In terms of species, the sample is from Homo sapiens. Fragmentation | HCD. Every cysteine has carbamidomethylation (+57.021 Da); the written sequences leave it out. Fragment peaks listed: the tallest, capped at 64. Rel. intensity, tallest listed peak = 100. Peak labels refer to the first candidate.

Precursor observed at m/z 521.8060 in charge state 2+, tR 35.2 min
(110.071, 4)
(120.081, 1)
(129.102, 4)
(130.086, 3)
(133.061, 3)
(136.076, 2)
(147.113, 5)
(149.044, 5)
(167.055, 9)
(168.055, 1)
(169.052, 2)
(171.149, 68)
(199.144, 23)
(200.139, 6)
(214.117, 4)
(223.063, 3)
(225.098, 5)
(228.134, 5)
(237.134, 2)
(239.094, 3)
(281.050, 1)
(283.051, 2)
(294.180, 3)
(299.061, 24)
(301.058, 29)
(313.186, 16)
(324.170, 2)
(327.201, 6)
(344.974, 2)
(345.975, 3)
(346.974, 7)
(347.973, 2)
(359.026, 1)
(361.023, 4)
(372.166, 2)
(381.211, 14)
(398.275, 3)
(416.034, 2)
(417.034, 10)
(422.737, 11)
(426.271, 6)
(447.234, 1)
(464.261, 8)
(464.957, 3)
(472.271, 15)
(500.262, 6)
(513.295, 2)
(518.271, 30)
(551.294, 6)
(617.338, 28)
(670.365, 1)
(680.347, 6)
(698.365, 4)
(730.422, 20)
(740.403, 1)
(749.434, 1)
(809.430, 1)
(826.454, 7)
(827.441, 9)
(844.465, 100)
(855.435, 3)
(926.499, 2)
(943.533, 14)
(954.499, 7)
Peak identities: 110.071 = immonium H | 120.081 = immonium F | 129.102 = y1-H2O | 130.086 = y1-NH3 | 147.113 = y1 | 171.149 = a2 | 199.144 = b2 | 200.139 = internal-NL-CO | 214.117 = internal-VN | 225.098 = internal-HS | 228.134 = internal-NL | 237.134 = internal-VH | 294.180 = y2 | 313.186 = b3 | 327.201 = internal-VNL | 372.166 = internal-HSF | 381.211 = y3 | 398.275 = a4 | 422.737 = y7²⁺ | 426.271 = b4 | 464.261 = internal-NLVH | 472.271 = y8²⁺ | 500.262 = y4-H2O | 513.295 = prec-NH3²⁺ | 518.271 = y4 | 617.338 = y5 | 730.422 = y6 | 749.434 = b7 | 826.454 = y7-H2O | 827.441 = y7-NH3 | 844.465 = y7 | 926.499 = y8-NH3 | 943.533 = y8
Peptide call: VVNLVHSFK [99%]
Mods: none
Formula: C49H79N13O12
Calculated mass: 1041.5971 Da
Precursor mass error: +0.3 ppm
Backbone bonds with an ion: 8 of 8
Protein match: Ubiquitin carboxyl-terminal hydrolase 38 (USP38, Q8NB14)
Location: 355-363
Stretches of unproven order: none